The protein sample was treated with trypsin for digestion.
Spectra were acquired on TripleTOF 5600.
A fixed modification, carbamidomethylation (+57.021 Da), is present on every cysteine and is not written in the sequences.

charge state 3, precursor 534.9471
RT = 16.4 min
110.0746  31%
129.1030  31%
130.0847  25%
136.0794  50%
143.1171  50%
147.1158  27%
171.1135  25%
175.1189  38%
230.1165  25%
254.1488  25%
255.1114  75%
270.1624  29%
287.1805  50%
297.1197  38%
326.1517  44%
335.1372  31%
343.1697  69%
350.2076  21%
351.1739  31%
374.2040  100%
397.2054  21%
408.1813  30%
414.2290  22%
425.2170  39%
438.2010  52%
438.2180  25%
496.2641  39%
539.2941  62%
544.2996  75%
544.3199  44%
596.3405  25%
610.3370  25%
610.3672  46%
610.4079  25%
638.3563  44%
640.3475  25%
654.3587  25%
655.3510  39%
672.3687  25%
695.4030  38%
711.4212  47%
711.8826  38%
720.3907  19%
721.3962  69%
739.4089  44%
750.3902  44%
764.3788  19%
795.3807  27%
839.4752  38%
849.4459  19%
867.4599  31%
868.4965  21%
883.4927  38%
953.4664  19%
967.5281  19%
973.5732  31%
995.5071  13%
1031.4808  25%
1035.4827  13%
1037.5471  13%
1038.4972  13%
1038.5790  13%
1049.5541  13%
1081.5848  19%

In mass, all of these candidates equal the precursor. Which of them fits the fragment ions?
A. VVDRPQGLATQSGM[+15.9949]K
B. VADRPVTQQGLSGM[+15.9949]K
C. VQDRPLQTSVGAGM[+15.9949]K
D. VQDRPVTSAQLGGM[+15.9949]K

Candidate B. Ion matches (b and y): 3 for A, 9 for B, 2 for C and 2 for D.

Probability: 0.99
Annotation: 374.2040: y4-CH4SO; 343.1697: internal ADR; 721.3962: b7-H2O; 539.2941: b5; 438.2010: y4; 143.1171: a2; 610.3672: a6; 638.3563: b6; 739.4089: b7; 425.2170: b4-NH3; 655.3510: b13++; 839.4752: a8; 129.1030: y1-H2O; 351.1739: y3; 867.4599: b8; 171.1135: b2; 672.3687: y7-CH4SO; 130.0847: y1-NH3; 849.4459: b8-H2O; 967.5281: a9; 995.5071: b9